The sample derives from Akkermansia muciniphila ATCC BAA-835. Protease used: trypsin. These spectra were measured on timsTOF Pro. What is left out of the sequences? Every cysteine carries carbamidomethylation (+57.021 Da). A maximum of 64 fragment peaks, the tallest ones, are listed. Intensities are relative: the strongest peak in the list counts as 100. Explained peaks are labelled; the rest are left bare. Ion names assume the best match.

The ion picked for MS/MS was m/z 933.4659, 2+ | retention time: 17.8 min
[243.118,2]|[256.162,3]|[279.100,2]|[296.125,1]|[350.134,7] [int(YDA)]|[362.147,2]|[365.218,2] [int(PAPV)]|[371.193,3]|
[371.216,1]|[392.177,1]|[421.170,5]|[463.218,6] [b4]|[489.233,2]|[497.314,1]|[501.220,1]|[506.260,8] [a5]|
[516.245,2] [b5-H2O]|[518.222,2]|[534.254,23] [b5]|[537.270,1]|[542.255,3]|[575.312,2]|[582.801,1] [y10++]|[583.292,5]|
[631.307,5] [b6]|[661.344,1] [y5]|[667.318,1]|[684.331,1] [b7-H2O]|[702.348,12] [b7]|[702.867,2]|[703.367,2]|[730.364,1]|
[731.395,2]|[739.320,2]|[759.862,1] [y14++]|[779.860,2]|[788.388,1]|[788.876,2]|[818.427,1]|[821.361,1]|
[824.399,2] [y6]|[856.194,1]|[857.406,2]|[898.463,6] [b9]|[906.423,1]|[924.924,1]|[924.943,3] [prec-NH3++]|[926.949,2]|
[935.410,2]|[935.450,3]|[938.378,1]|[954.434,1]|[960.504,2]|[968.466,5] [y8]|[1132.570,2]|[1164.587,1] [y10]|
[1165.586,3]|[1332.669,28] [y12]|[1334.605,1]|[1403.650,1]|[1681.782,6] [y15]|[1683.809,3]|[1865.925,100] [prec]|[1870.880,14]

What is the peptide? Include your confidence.
AIYDAPAPVGSYVQCVR (firm)

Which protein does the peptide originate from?
Endoribonuclease L-PSP (Amuc_1705, B2UMG7), residues 17 to 33.

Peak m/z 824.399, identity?
Peak m/z 824.399 -> y6: the last 6 residues (YVQCVR), charge 1+.

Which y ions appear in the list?
y5, y6, y8, y10, y12, y14 and y15.